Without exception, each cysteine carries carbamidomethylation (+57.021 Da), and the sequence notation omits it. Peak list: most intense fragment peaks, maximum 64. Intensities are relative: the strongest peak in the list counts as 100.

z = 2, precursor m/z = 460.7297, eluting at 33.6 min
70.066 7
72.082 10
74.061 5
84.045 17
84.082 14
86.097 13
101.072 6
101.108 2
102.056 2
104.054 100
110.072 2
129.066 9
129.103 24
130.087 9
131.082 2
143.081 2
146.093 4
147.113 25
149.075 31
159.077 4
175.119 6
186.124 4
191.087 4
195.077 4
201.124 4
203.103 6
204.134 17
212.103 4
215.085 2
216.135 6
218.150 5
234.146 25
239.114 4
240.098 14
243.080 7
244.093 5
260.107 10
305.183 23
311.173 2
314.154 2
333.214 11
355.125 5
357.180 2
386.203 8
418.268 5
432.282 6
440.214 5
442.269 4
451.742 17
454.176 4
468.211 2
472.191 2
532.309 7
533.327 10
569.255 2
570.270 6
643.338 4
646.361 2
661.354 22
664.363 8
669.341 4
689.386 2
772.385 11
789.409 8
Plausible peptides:
* MQENITGK | 99%
Chemical formula: C37H65N11O14S
Share of listed intensity explained: 60%
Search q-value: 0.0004
Marked peaks:
  147.113 y(1)
  204.134 y(2)
  305.183 y(3)
  418.268 y(4)
  532.309 y(5)
  661.354 y(6)
  789.409 y(7)
  260.107 b(2)
  129.103 y(1)-H2O
  130.087 y(1)-NH3
  186.124 y(2)-H2O
  201.124 y(4)-NH3++
  643.338 y(6)-H2O
  772.385 y(7)-NH3
  386.203 y(7)-H2O++
  243.080 b(2)-NH3
  131.082 int(TG-CO)
  159.077 int(TG)
  244.093 int(EN)
  357.180 int(ENI)
  74.061 immonium T
  84.045 immonium E-H2O
  84.082 immonium K-NH3
  86.097 immonium L/I
  101.072 immonium Q
  101.108 immonium K
  102.056 immonium E
  104.054 immonium M

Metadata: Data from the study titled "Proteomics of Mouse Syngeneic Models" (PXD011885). The sample was sourced from Mus musculus. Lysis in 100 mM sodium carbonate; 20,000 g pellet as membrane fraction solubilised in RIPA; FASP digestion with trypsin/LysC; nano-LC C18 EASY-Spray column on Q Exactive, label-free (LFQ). Recorded for this sample: strain: F9; tumor type: teratocarcinoma; extract: membrane-enriched fraction. Cleavage enzyme: trypsin. Spectra were recorded on Q Exactive using HCD fragmentation.